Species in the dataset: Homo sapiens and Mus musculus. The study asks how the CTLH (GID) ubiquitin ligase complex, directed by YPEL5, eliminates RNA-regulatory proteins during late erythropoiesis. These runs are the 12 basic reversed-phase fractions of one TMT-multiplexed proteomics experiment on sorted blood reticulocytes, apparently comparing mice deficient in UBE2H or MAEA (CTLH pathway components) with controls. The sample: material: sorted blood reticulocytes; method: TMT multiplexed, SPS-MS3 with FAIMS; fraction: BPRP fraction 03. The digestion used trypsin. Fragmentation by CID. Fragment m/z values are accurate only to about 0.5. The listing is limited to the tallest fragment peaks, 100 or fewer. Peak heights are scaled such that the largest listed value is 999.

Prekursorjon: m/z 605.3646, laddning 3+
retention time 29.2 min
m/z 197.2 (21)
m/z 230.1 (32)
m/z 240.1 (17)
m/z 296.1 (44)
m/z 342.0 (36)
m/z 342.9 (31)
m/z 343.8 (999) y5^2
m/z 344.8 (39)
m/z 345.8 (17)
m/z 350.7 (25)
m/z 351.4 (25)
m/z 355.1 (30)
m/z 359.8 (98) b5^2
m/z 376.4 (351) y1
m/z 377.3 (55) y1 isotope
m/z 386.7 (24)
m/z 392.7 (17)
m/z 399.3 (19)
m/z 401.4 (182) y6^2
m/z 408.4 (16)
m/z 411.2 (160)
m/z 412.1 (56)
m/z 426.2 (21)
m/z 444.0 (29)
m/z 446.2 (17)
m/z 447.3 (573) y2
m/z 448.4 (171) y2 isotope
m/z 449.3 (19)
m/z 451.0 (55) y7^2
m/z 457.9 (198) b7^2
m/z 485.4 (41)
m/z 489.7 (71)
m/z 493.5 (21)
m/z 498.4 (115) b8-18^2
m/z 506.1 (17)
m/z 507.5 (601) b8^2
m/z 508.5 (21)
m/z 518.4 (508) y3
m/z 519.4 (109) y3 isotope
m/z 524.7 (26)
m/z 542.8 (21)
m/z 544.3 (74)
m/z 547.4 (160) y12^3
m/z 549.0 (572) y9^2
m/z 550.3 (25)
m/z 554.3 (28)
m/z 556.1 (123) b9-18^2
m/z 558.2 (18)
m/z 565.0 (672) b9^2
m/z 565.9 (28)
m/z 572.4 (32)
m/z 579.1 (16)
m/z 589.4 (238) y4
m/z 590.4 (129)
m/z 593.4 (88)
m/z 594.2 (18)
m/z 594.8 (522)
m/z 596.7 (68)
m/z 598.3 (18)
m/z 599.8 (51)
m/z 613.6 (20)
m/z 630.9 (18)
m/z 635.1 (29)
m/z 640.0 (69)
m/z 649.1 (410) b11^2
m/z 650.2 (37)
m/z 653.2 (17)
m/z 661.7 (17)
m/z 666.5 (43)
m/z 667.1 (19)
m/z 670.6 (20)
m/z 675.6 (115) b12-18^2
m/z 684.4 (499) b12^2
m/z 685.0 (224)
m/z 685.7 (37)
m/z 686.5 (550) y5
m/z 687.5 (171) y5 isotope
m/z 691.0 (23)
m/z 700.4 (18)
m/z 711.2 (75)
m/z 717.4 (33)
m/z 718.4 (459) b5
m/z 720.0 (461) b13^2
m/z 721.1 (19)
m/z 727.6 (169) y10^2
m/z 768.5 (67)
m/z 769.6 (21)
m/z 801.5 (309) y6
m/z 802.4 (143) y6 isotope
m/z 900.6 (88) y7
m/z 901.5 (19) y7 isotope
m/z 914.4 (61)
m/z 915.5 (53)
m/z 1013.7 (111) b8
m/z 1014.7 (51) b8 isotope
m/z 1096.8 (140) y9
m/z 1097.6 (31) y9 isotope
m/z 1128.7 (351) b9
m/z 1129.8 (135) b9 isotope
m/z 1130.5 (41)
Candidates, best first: {"SSSVK[TMT6plex]PVVDPAAAK[TMT6plex]": 0.99}
Mods: a TMT 6/10/11-plex tag on K5 and a TMT 6/10/11-plex tag on K14
Elemental formula: C75[13C]8H142N18[15N]2O24
Calculated monoisotopic mass: 1813.0715 Da
Share of listed intensity explained: 77%
Backbone bonds with an ion: 10 of 13
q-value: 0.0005
Species: Mus musculus
Observed mass: 1813.072 Da
Stretches of unproven order: S3-V4, P6-V7